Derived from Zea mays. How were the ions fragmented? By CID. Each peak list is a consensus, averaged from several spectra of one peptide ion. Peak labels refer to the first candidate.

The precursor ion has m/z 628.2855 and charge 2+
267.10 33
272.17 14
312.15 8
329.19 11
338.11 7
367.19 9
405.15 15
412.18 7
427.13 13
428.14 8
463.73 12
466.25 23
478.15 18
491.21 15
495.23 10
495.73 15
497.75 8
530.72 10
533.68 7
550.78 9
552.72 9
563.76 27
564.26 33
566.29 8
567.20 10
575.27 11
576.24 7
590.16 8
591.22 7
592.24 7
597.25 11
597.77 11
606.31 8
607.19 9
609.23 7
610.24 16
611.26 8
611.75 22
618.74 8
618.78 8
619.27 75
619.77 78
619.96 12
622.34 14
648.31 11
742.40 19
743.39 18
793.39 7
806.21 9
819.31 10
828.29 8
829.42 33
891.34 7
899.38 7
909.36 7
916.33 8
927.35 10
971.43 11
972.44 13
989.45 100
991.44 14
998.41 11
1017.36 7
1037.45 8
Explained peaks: {"272.17": "y2", "329.19": "y3", "466.25": "y4", "742.40": "y6", "829.42": "y7", "989.45": "y8", "495.23": "y8++", "563.76": "y9++", "267.10": "b2", "427.13": "b3", "927.35": "b7", "971.43": "y8-H2O", "972.44": "y8-NH3", "609.23": "b5-H2O", "909.36": "b7-H2O", "899.38": "a7", "619.27": "p-H2O++", "619.77": "p-NH3++", "564.26": "y9++ iso1"}
Matches:
#1 EHC(cam)SLYHGPR (confidence 0.99)
Intensity explained: 53%
Backbone bonds with an ion: 7 of 9